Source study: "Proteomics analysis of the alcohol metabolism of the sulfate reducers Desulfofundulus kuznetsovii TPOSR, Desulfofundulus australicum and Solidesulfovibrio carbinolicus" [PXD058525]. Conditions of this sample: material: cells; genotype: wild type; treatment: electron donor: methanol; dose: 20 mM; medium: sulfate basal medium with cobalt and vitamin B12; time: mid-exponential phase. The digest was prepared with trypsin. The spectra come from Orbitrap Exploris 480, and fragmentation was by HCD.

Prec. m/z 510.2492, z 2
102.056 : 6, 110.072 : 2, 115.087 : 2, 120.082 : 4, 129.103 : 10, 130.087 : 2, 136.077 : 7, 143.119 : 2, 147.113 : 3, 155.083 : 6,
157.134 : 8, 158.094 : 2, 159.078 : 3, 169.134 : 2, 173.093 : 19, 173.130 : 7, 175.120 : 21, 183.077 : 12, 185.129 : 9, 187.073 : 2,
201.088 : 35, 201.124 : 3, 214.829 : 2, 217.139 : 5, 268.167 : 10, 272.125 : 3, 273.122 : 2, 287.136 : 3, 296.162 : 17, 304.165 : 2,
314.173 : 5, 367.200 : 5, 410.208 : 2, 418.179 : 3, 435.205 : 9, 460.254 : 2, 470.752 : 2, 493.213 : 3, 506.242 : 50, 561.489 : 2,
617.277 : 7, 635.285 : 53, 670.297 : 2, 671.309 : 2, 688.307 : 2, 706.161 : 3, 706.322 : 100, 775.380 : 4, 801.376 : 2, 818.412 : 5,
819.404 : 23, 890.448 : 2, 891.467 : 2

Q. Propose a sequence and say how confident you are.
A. EAIAEAMER (almost certain)

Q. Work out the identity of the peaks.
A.
102.056  a1
157.134  internal-AI-CO
158.094  y1-NH3
173.093  a2
175.120  y1
183.077  b2-H2O
185.129  internal-AI
201.088  b2
272.125  internal-AEA
287.136  y2-NH3
296.162  b3-H2O
304.165  y2
314.173  b3
367.200  b4-H2O
410.208  y7++
418.179  y3-NH3
435.205  y3
506.242  y4
617.277  y5-H2O
635.285  y5
688.307  y6-H2O
706.322  y6
819.404  y7
890.448  y8

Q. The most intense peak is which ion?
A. The ion y6 accounts for m/z 706.322: the last 6 residues (AEAMER), charge 1+.

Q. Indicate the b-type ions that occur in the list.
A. b2 and b3.